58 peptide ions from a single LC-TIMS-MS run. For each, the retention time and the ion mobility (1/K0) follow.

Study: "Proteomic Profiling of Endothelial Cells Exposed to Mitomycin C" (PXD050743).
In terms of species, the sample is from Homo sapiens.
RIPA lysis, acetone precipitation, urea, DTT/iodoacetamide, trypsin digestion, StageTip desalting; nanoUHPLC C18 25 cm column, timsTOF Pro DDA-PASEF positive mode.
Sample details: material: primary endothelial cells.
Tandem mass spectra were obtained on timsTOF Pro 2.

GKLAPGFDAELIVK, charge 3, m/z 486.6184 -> 1/K0 0.770, RT 38.2 min
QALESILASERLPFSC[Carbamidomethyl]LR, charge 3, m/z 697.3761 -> 1/K0 0.927, RT 55.1 min
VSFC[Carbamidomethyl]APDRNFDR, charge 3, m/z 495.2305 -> 1/K0 0.751, RT 20.5 min
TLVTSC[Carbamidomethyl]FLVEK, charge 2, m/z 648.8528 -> 1/K0 0.946, RT 37.6 min
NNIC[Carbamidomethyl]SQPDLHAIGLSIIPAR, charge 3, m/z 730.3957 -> 1/K0 0.989, RT 49.0 min
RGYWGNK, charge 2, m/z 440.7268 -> 1/K0 0.774, RT 7.9 min
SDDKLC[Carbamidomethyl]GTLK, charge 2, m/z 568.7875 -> 1/K0 0.904, RT 10.3 min
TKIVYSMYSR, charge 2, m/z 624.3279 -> 1/K0 0.957, RT 16.7 min
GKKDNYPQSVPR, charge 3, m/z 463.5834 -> 1/K0 0.807, RT 7.5 min
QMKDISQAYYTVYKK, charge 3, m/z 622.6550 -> 1/K0 0.905, RT 21.8 min
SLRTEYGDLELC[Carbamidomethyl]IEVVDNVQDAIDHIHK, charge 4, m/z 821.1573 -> 1/K0 0.968, RT 59.9 min
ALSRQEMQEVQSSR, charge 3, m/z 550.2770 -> 1/K0 0.822, RT 10.9 min
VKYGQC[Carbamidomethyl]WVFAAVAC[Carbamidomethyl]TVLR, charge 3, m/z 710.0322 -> 1/K0 0.962, RT 59.1 min
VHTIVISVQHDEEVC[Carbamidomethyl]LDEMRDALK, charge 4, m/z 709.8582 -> 1/K0 0.975, RT 44.3 min
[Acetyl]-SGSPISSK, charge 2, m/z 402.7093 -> 1/K0 0.758, RT 7.4 min
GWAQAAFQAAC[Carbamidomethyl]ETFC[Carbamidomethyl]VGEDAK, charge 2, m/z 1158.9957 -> 1/K0 1.261, RT 56.9 min
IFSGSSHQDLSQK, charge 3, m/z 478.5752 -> 1/K0 0.769, RT 9.9 min
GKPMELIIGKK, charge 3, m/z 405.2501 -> 1/K0 0.723, RT 18.0 min
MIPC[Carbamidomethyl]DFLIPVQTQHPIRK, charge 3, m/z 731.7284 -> 1/K0 0.980, RT 43.6 min
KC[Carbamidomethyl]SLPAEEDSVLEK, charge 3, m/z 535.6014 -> 1/K0 0.843, RT 18.8 min
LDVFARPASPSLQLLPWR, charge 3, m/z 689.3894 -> 1/K0 0.889, RT 56.9 min
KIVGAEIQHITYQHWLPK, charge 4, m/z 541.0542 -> 1/K0 0.823, RT 33.5 min
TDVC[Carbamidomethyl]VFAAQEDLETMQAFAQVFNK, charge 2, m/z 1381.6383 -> 1/K0 1.393, RT 62.2 min
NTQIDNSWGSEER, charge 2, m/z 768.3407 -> 1/K0 0.995, RT 15.4 min
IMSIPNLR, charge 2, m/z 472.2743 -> 1/K0 0.815, RT 33.3 min
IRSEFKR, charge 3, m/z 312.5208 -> 1/K0 0.677, RT 6.2 min
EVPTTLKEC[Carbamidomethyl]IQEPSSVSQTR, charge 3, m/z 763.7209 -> 1/K0 0.917, RT 23.9 min
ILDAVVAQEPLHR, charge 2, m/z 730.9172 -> 1/K0 1.058, RT 28.6 min
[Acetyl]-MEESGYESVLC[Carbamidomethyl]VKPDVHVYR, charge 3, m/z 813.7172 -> 1/K0 0.983, RT 43.9 min
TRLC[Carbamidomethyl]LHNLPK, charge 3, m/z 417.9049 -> 1/K0 0.761, RT 14.5 min
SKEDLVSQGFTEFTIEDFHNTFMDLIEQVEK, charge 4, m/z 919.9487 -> 1/K0 0.941, RT 63.7 min
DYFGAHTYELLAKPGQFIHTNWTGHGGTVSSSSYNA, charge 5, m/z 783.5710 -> 1/K0 1.005, RT 50.9 min
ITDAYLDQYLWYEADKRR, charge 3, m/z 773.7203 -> 1/K0 0.958, RT 42.8 min
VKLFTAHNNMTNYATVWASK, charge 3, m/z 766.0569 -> 1/K0 0.942, RT 36.3 min
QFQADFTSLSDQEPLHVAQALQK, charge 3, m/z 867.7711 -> 1/K0 1.092, RT 49.5 min
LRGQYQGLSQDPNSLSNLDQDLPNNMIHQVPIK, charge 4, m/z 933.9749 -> 1/K0 1.069, RT 48.7 min
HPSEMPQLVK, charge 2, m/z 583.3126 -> 1/K0 0.894, RT 17.0 min
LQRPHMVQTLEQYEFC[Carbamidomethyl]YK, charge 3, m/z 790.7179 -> 1/K0 0.939, RT 35.3 min
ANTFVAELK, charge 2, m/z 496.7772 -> 1/K0 0.839, RT 25.0 min
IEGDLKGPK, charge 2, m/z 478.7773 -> 1/K0 0.860, RT 8.7 min
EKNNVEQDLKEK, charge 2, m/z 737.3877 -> 1/K0 0.989, RT 7.0 min
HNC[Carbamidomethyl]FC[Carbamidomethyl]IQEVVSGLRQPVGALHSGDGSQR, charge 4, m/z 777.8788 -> 1/K0 0.999, RT 43.5 min
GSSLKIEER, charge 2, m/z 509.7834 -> 1/K0 0.871, RT 9.3 min
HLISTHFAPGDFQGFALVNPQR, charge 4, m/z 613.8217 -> 1/K0 0.938, RT 48.8 min
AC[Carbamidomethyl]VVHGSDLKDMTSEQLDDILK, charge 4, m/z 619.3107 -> 1/K0 0.909, RT 42.9 min
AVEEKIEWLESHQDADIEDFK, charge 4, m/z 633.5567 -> 1/K0 0.933, RT 39.4 min
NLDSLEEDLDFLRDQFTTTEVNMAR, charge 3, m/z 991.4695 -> 1/K0 1.026, RT 62.0 min
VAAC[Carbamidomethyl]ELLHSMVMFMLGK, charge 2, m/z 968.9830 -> 1/K0 1.209, RT 63.5 min
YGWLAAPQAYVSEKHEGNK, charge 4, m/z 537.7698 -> 1/K0 0.848, RT 30.2 min
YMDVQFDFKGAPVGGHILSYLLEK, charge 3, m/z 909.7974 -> 1/K0 1.022, RT 59.3 min
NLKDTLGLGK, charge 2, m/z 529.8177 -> 1/K0 0.893, RT 19.2 min
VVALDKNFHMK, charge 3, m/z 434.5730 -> 1/K0 0.741, RT 18.6 min
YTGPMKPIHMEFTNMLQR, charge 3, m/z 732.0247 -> 1/K0 0.910, RT 40.5 min
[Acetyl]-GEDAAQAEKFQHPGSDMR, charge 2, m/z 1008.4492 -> 1/K0 1.203, RT 16.5 min
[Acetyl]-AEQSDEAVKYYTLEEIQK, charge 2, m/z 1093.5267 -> 1/K0 1.211, RT 37.7 min
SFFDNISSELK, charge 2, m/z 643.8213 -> 1/K0 0.934, RT 47.4 min
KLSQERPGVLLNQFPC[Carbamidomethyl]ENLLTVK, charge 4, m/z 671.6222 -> 1/K0 0.950, RT 47.9 min
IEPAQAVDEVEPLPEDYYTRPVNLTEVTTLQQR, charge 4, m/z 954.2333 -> 1/K0 1.115, RT 52.8 min